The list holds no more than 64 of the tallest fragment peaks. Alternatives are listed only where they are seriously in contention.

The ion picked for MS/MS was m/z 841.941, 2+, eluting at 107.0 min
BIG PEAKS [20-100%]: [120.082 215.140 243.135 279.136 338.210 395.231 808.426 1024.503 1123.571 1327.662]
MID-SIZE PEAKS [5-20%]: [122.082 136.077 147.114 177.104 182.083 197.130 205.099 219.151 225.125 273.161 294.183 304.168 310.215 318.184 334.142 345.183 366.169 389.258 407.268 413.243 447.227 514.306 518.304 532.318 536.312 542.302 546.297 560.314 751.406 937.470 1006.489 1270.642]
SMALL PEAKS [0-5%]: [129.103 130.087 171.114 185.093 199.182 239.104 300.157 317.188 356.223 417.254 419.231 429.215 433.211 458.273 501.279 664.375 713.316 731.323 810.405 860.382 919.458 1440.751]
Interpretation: ELIGFVSEGSQELFK
Certainty: 99%
Not ruled out: none
Formula: C77H119N17O25
Calculated mass: 1681.8563 Da
Backbone bonds with an ion: 13 of 14
Protein: Putative salivary protein (8037993, Q4PN05)
Organism: Ixodes scapularis
Observed mass: 1681.867 Da
Order taken from the database: E1-L2
Peak labels: 120.08 -> immonium F; 129.10 -> y_1-H2O; 130.09 -> y_1-NH3; 147.11 -> y_1; 171.11 -> int(IG); 177.10 -> int(GF-CO); 205.10 -> int(GF); 215.14 -> a_2; 225.13 -> b_2-H2O; 243.14 -> b_2; 294.18 -> y_2; 304.17 -> int(GFV); 318.18 -> int(IGF); 338.21 -> b_3-H2O; 356.22 -> b_3; 389.26 -> y_3-H2O; 395.23 -> b_4-H2O; 407.27 -> y_3; 413.24 -> b_4; 417.25 -> int(IGFV); 518.30 -> y_4-H2O; 532.32 -> a_5; 536.31 -> y_4; 542.30 -> b_5-H2O; 560.31 -> b_5; 664.38 -> y_5; 751.41 -> y_6; 808.43 -> y_7; 919.46 -> y_8-H2O; 937.47 -> y_8; 1006.49 -> y_9-H2O; 1024.50 -> y_9; 1123.57 -> y_10; 1270.64 -> y_11; 1327.66 -> y_12; 1440.75 -> y_13

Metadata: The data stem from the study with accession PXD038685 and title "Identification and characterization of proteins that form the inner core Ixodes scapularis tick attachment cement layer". The study covers Ixodes scapularis and Oryctolagus cuniculus. Conditions of this sample: extract: urea protein extract, trypsin digest. Cleavage enzyme: trypsin. The spectra were recorded on Q Exactive HF.